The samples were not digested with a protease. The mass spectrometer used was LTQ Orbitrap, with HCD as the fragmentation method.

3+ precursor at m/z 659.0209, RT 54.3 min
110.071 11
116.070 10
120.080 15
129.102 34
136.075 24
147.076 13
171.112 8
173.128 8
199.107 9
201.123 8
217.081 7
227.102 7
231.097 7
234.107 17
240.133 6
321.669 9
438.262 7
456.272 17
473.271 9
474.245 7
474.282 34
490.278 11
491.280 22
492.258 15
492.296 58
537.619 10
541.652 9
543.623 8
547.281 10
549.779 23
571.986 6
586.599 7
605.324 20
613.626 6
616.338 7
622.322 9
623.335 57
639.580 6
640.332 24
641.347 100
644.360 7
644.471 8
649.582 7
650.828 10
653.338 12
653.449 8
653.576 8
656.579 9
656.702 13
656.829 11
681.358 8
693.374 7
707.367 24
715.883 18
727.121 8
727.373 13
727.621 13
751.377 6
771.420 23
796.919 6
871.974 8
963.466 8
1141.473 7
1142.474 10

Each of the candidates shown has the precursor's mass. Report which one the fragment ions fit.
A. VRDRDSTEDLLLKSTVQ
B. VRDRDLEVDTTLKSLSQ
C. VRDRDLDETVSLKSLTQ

Option: B; peptide: VRDRDLEVDTTLKSLSQ.

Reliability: 99%
Labelled peaks:
120.08	b2-NH3²⁺
147.08	y1
217.08	y2-NH3
234.11	y2
321.67	b5²⁺
549.78	b9²⁺
650.83	b11²⁺
653.34	precursor-NH3³⁺
707.37	b12²⁺
771.42	b13²⁺